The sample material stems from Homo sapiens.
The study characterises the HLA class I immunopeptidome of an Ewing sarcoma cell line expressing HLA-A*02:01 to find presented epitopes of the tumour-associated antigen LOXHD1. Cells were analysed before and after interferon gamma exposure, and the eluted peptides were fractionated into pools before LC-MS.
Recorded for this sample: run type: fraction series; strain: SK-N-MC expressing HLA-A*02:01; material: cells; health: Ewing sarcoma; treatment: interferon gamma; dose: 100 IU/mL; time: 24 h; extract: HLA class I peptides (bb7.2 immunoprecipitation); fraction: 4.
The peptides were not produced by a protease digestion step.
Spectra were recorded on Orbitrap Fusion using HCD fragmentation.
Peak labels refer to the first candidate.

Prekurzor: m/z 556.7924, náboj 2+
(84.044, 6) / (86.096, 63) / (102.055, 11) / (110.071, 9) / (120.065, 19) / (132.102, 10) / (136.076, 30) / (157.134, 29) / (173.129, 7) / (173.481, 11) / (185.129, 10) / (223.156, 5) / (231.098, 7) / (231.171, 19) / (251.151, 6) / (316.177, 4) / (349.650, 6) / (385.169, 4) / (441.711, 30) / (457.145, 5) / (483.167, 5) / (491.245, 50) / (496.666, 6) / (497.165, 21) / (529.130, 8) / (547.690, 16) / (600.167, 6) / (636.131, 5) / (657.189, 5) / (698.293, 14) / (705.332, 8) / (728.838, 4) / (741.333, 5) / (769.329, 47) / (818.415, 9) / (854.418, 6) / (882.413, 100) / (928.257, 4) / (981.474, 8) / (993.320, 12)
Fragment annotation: 132.102: y1, 231.171: y2, 251.151: b2, 698.293: b6, 349.650: b6++, 769.329: b7, 385.169: b7++, 882.413: b8, 441.711: b8++, 981.474: b9, 491.245: b9++, 705.332: b7-CH4SO, 818.415: b8-CH4SO, 223.156: a2, 741.333: a7, 854.418: a8, 157.134: int(AL-CO), 185.129: int(AL), 84.044: immonium E-H2O, 86.096: immonium L/I, 102.055: immonium E, 110.071: immonium H
Sequences that fit: {"HLM(ox)ENGALVL": "99%"}
Modified residues: oxidation on M3 | Formula: C48H81N13O15S | Error: +0.6 ppm | Share of listed intensity explained: 72% | Bonds covered: 5 of 9 | Organism: Homo sapiens